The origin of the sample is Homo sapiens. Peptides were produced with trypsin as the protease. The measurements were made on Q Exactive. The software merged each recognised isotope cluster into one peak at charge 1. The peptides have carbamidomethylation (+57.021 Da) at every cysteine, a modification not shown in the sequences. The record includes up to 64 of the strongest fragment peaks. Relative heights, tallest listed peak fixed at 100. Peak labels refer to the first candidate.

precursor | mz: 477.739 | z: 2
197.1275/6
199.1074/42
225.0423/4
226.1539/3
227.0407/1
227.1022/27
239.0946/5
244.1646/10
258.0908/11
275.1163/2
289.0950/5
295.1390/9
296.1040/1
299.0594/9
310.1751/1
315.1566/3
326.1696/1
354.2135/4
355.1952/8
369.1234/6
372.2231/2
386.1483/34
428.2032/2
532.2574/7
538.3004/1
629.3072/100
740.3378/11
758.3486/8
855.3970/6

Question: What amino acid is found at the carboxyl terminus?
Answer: Lysine (K).

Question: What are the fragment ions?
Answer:
y2 244.16
y3 372.22
y4 532.26
y5 629.31
y5²⁺ 315.16
y6 758.35
y7 855.40
y7²⁺ 428.20
b2 197.13
b3 326.17
y2-H2O 226.15
y3-H2O 354.21
y3-NH3 355.20
y6-H2O 740.34
int PE-CO 199.11
int PE 227.10
int PC 258.09
int CQ 289.10
int PCQ 386.15

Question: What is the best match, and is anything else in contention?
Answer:
1. VPEPCQPK 99%

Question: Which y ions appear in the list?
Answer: y2, y3, y4, y5, y6 and y7.

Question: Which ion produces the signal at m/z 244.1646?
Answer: m/z 244.1646: y2, the last 2 residues (PK), charge 1+.

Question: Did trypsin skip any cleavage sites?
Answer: No site was missed.

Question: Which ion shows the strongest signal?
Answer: The ion observed at m/z 629.3072 is y5. It represents the last 5 residues (PCQPK), charge 1+.